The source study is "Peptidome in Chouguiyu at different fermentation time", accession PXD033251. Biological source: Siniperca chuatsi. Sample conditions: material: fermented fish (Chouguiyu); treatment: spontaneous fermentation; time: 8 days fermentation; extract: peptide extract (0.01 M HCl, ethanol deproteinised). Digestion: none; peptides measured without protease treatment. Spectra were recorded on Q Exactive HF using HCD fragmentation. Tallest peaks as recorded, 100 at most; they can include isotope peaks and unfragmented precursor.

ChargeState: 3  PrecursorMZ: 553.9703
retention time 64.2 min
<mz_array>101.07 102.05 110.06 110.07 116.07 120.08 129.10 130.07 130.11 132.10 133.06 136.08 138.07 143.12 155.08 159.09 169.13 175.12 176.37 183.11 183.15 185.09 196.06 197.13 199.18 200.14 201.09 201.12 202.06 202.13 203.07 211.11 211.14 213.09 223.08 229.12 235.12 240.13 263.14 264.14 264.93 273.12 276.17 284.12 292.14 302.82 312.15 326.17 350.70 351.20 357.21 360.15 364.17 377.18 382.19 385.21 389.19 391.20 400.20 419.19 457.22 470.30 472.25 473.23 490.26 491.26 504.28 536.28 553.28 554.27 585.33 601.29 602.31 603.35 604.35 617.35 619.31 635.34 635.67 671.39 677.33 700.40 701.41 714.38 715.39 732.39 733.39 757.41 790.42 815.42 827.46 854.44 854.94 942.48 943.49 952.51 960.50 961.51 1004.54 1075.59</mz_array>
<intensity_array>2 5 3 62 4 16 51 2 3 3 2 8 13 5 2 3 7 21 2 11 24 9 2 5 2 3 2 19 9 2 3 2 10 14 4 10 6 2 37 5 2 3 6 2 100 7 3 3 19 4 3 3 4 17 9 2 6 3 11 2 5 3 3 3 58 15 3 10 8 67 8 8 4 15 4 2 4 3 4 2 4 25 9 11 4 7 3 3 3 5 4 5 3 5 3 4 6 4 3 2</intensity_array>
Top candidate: EVFKDLLDPIISDR
ID confidence: 99%
Elemental formula: C75H122N18O24; Explained intensity: 36%; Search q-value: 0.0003; Stretches of unproven order: E1-V2, F3-K4, S12-D13
Ions assigned: 490.26: y4 | 700.40: y6 | 175.12: y1 | 201.12: a2 | 350.70: y6(2+) | 377.18: y3 | 120.08: Imm-F | 603.35: y5 | 491.26: y4 isotope | 714.38: b6-18 | 229.12: b2 | 701.41: y6 isotope | 585.33: y5-18 | 601.29: b5-18 | 732.39: b6 | 960.50: b8 | 102.05: a1 | 815.42: y7 | 942.48: b8-18 | 715.39: b6-18 isotope | 351.20: y6(2+) isotope | 604.35: y5 isotope | 619.31: b5 | 827.46: b7-18 | 504.28: b4 | 733.39: b6 isotope | 360.15: y3-17 | 357.21: int KDL | 326.17: int LDP | 391.20: int FKD | 943.49: b8-18 isotope | 757.41: y13-17(2+) | 473.23: y4-17 | 470.30: int KDLL | 273.12: y2-17 | 472.25: y4-18 | 211.11: b2-18 | 202.13: a2 isotope